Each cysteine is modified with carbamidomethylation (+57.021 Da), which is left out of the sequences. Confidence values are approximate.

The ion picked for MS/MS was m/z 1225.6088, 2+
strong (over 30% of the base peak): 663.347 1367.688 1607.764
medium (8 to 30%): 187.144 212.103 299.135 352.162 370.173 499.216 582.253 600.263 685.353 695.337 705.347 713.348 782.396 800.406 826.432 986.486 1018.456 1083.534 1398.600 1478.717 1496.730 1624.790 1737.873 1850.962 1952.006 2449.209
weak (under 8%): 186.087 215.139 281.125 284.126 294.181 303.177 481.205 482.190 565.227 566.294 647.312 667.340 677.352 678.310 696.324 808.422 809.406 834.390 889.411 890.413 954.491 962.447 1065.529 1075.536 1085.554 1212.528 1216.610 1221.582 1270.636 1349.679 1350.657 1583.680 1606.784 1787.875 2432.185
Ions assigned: y2 = 294.181, y5 = 566.294, y6 = 663.347, y7 = 800.406, y8 = 986.486, y9 = 1085.554, y11 = 1270.636, y12 = 1367.688, y13 = 1496.730, y14 = 1624.790, y15 = 1737.873, y16 = 1850.962, y17 = 1952.006, b2 = 212.103, b3 = 299.135, b4 = 370.173, b5 = 499.216, b6 = 600.263, b7 = 713.348, b8 = 826.432, b9 = 954.491, b10 = 1083.534, b16 = 1787.875, y7-H2O = 782.396, y12-H2O = 1349.679, y12-NH3 = 1350.657, y13-H2O = 1478.717, y14-H2O = 1606.784, y14-NH3 = 1607.764, b3-H2O = 281.125, b4-H2O = 352.162, b5-H2O = 481.205, b5-NH3 = 482.190, b6-H2O = 582.253, b7-H2O = 695.337, b7-NH3 = 696.324, b8-H2O = 808.422, b8-NH3 = 809.406, b10-H2O = 1065.529, a7 = 685.353, parent-H2O 2+ = 1216.610, GQ internal = 186.087, TL-CO internal = 187.144, TL internal = 215.139, EPG internal = 284.126, PGQVWH internal = 705.347
Suggested sequence: PNSAETLIQEPGQVWHPNSAFK
Confidence: 99%
Mods: none
Elemental formula: C110H164N30O34
Theoretical neutral mass: 2449.2026 Da
Precursor mass error: +0.2 ppm
Backbone bonds with an ion: 16 of 21
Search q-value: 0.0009
Protein match: Acetyl-CoA carboxylase (ACC1, Q00955)
Taxon: Saccharomyces cerevisiae
Specificity: one end was not made by the enzyme

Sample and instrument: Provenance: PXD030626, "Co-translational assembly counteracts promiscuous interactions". The material is from Saccharomyces cerevisiae. The sample: material: affinity pull-down eluate. Peptides were generated by digestion with trypsin. Data were collected on Orbitrap Fusion Lumos. Processing: isotope clusters collapsed and converted to charge 1; other peaks left as measured.